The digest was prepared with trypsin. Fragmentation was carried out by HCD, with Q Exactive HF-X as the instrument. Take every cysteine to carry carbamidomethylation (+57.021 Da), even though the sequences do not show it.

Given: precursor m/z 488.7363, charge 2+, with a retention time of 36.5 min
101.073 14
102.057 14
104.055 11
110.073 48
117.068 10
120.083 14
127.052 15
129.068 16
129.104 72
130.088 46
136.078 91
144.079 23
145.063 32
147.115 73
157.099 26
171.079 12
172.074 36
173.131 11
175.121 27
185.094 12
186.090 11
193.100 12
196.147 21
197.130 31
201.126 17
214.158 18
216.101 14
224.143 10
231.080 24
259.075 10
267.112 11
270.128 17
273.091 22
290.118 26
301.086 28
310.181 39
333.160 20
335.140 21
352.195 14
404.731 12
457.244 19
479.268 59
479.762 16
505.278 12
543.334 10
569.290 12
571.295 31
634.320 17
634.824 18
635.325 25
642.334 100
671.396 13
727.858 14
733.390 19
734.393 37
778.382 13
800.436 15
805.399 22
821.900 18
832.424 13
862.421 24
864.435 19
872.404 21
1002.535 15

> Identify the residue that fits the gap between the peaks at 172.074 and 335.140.
A residue mass of 163.063, that of tyrosine (Y), matches the observed gap of 163.066.

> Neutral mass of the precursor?
Evaluating 2 × (m/z − 1.00728) gives 975.458 Da.

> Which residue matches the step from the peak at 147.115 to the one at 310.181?
The residue mass of tyrosine (Y) is 163.063, which matches the gap of 163.066.

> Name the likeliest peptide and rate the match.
{"NGYANFYK": "almost certain"}

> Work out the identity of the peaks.
120.083 imm F
129.104 y1-H2O
130.088 y1-NH3
136.078 imm Y
144.079 a2
147.115 y1
172.074 b2
310.181 y2
333.160 internal ANF
335.140 b3
571.295 y4
642.334 y5
805.399 y6
862.421 y7